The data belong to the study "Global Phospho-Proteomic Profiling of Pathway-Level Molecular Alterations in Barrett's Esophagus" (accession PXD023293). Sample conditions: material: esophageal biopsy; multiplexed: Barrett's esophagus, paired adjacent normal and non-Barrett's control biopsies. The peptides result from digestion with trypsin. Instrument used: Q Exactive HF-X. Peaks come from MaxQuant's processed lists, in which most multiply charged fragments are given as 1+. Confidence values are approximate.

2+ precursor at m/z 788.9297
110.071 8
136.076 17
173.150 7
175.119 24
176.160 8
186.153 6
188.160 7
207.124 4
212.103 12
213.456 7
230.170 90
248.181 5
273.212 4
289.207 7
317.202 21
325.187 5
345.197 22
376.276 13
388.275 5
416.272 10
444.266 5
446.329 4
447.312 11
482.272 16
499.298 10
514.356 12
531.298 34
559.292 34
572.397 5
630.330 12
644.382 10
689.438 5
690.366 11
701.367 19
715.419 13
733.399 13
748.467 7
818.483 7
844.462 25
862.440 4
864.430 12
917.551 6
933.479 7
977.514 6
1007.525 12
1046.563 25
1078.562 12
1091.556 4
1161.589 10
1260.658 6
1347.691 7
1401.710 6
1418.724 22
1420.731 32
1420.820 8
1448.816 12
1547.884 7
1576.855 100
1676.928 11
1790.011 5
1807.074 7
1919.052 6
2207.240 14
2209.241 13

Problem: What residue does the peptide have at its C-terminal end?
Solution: That is arginine (R).

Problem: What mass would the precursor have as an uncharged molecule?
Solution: The calculation (m/z − 1.00728) × 2 returns 1575.845 Da.

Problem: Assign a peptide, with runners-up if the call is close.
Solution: [TMT6plex]-SVDLAEYAPNLR
Estimated probability: 0.99

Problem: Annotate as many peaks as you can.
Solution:
| m/z | ion |
|---|---|
| 136.08 | imm Y |
| 175.12 | y1+ |
| 230.17 | cleaved tag |
| 289.21 | a1+ |
| 317.20 | b1+ |
| 325.19 | internal-PNL |
| 388.28 | a2+ |
| 416.27 | b2+ |
| 482.27 | y4-NH3+ |
| 499.30 | y4+ |
| 531.30 | b3+ |
| 644.38 | b4+ |
| 715.42 | b5+ |
| 733.40 | y6+ |
| 844.46 | b6+ |
| 862.44 | y7+ |
| 933.48 | y8+ |
| 1007.53 | b7+ |
| 1046.56 | y9+ |
| 1078.56 | b8+ |
| 1161.59 | y10+ |
| 1260.66 | y11+ |
| 1576.86 | parent+ |

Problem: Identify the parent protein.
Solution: Liprin-beta-1 (PPFIBP1, Q86W92), residues 818 to 829 (other genes whose proteins hold it: 1).

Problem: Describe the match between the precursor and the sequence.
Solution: The theoretical value, m/z 788.9303, yields a relative error of -0.7 ppm.

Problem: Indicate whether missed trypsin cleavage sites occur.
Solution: It has none.

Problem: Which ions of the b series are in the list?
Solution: b1, b2, b3, b4, b5, b6, b7 and b8.